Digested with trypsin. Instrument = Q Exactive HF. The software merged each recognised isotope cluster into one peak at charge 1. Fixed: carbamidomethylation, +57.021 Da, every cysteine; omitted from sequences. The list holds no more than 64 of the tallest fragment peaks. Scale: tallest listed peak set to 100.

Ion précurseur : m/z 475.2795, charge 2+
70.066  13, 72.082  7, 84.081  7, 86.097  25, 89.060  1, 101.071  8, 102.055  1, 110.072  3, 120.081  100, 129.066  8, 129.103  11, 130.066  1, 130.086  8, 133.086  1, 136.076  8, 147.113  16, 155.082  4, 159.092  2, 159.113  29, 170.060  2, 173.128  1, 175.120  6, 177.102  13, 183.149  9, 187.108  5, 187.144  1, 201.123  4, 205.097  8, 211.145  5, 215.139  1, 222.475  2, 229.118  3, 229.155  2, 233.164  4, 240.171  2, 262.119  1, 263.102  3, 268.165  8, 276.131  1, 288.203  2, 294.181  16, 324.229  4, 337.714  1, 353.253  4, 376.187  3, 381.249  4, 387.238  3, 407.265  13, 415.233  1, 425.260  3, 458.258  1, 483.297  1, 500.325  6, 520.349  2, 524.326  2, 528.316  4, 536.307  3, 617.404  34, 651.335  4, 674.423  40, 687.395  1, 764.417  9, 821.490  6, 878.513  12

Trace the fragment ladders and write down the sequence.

The neutral mass calculated from the precursor m/z 475.2795 and charge 2+ is 948.544 Da.

y series (read from the C-terminus; start 19.018, water plus a proton):
y1 147.113: +128.095 = K
y2 294.181: +147.068 = F
y3 407.265: +113.084 = L/I
y4 520.349: +113.084 = L/I
y5 617.404: +97.055 = P
y6 674.423: +57.019 = G
y7 821.490: +147.067 = F
y8 878.513: +57.023 = G
From the last y ion to the intact peptide (MH+): 71.04 = A

We read the b series from the N-terminus, starting from a proton (1.007):
b? 129.066: +128.059 = possibly Q, or A + G (order not shown)
b? 276.131: +147.065 = F

The peptide assignment is AGFGPILFK, for which the calculated mass is 948.543 Da. The steps do not tell L from I, so the letters chosen there are not shown by the ladders.

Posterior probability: 0.99
Peaks accounted for:
70.066 imm. P
84.081 imm. K-NH3
86.097 imm. L/I
101.071 a2
120.081 imm. F
129.066 b2
129.103 y1-H2O
130.086 y1-NH3
147.113 y1
155.082 int(GP)
177.102 int(GF-CO)
183.149 int(PI-CO)
205.097 int(GF)
211.145 int(PI)
262.119 int(GFG)
268.165 int(GPI)
276.131 b3
294.181 y2
324.229 int(PIL)
337.714 y6^2
381.249 int(GPIL)
407.265 y3
415.233 int(FGPI)
520.349 y4
617.404 y5
674.423 y6
821.490 y7
878.513 y8